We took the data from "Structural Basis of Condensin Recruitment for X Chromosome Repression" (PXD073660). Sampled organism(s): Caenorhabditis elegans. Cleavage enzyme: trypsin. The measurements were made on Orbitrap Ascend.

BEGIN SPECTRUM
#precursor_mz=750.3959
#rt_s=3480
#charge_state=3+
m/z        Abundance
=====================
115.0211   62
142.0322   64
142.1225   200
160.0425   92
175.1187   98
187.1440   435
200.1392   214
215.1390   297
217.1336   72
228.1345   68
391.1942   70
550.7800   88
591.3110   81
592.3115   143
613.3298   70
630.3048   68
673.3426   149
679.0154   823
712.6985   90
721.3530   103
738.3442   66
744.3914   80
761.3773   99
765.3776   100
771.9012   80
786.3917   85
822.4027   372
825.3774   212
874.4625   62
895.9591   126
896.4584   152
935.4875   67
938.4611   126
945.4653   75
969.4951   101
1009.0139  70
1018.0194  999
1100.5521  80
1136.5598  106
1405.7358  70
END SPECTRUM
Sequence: ITPFTFHGVISNITEMK[Carbamidomethyl]EK
How sure: tentative, 45%
Could also be: ITPFTFHGVISNITEMKE[Carbamidomethyl]K (doubtful, 15%); ITPFTFHGVISNITEM[Carbamidomethyl]KEK (doubtful, 5%)
Peak annotations (top candidate):
1018.0194	y17^2
679.0154	y17^3
187.1440	a2
822.4027	y6
215.1390	b2
200.1392	internal-NI-CO
896.4584	y15^2+i
592.3115	y4
895.9591	y15^2
1136.5598	y9
721.3530	y5
969.4951	y16^2
712.6985	y18^3
771.9012	y13^2
744.3914	prec-H2O^3
1009.0139	y17-H2O^2
1405.7358	y12
228.1345	internal-NI
630.3048	internal-PFTFH
935.4875	y7